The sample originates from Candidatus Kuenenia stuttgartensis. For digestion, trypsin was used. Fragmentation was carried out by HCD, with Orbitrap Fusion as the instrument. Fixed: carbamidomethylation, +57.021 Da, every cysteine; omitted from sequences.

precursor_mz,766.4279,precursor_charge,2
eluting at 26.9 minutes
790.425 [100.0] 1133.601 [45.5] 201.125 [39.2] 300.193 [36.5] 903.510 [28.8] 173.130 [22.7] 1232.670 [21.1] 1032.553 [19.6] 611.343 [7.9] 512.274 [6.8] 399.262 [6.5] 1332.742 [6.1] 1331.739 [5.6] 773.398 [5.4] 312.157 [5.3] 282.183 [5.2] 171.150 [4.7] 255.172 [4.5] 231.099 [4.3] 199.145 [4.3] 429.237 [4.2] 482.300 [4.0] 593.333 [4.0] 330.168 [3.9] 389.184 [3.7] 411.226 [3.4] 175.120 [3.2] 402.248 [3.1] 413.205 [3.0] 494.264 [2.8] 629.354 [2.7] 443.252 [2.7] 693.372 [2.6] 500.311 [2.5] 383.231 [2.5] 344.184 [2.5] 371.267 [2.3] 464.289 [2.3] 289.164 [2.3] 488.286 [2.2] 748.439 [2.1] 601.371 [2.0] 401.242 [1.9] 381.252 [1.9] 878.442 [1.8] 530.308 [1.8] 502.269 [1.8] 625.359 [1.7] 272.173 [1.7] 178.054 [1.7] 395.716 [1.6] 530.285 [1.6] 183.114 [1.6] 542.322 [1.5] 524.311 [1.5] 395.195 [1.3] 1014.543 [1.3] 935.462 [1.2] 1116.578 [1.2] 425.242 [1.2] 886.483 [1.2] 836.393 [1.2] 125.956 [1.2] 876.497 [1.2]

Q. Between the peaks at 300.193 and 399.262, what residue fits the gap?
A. Here the gap is 99.069, a match for valine (V) with its residue mass of 99.068.

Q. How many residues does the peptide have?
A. Number of residues: 13.

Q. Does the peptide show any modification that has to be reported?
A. No reportable modification.

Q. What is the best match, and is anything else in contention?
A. {"SIVVTEIPYQLNR": "confident"}

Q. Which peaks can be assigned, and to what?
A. y6 = 790.425 | y9 = 1133.601 | b2 = 201.125 | b3 = 300.193 | y7 = 903.510 | a2 = 173.130 | y10 = 1232.670 | y8 = 1032.553 | b6-H2O = 611.343 | b4 = 399.262 | y11 isotope = 1332.742 | y11 = 1331.739 | y6-NH3 = 773.398 | int(VTE-H2O) = 312.157 | b3-H2O = 282.183 | int(VV-CO) = 171.150 | int(TE) = 231.099 | int(VV) = 199.145 | int(VVTE) = 429.237 | b5-H2O = 482.300 | int(VTE) = 330.168 | int(PYQ) = 389.184 | y1 = 175.120 | y3 = 402.248 | b6 = 629.354 | int(VTEI) = 443.252 | y5 = 693.372 | b5 = 500.311 | int(TEI) = 344.184 | a4 = 371.267 | y2 = 289.164 | b4-H2O = 381.252 | y4 = 530.308 | int(IPYQ) = 502.269 | y6 2+ = 395.716 | b2-H2O = 183.114 | y8-H2O = 1014.543 | y9-NH3 = 1116.578 | y7-NH3 = 886.483

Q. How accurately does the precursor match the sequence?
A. The calculated value is m/z 766.4276, and the resulting error is +0.4 ppm.